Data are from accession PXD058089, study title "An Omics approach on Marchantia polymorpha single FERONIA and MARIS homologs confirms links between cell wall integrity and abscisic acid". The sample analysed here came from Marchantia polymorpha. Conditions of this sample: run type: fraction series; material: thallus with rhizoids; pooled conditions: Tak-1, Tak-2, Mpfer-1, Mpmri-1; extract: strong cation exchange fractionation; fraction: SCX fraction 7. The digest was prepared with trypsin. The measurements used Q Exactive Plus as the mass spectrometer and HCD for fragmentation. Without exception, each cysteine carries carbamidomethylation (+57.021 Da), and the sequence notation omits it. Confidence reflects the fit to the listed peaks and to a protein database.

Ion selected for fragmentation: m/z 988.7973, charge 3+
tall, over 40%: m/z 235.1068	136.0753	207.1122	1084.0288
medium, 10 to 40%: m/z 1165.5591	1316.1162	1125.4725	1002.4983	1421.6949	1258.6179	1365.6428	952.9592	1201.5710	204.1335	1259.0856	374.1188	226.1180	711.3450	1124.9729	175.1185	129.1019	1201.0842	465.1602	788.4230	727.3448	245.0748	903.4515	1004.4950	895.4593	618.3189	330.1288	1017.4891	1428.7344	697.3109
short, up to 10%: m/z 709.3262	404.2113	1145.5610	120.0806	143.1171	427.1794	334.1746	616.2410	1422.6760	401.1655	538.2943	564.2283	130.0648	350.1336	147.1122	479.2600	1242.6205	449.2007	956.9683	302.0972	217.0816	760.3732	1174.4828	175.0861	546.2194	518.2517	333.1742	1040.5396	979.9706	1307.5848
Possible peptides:
1. YAVDDAYYVDEMTGILKEQELNAEGK	99%
Mods: none; Molecular formula: C130H198N30O47S; Intensity explained: 62%; Backbone bonds with an ion: 17 of 25; Source protein: Xaa-Pro dipeptidase (AXG93_4448s1270, A0A176VE68); Residues: 120-145; Order not shown by the fragments: Y1-A2, E11-L16, E18-Q19, E20-L21
Fragment ions:
m/z 129.1019: y1-H2O
m/z 136.0753: imm Y
m/z 147.1122: y1
m/z 204.1335: y2
m/z 207.1122: a2
m/z 217.0816: internal-DE-CO
m/z 235.1068: b2
m/z 245.0748: internal-DE
m/z 302.0972: internal-DDA
m/z 330.1288: internal-VDD
m/z 333.1742: y3
m/z 334.1746: b3
m/z 350.1336: internal-DAY
m/z 401.1655: internal-AVDD
m/z 404.2113: y4
m/z 449.2007: b4
m/z 465.1602: internal-DDAY
m/z 518.2517: y5
m/z 546.2194: b5-H2O
m/z 564.2283: b5
m/z 760.3732: y7
m/z 895.4593: y16++
m/z 952.9592: y17++
m/z 1002.4983: y18++
m/z 1017.4891: y9
m/z 1084.0288: y19++
m/z 1145.5610: y10
m/z 1165.5591: y20++
m/z 1201.0842: y21++
m/z 1307.5848: b23-H2O++
m/z 1316.1162: y23++
m/z 1365.6428: y24++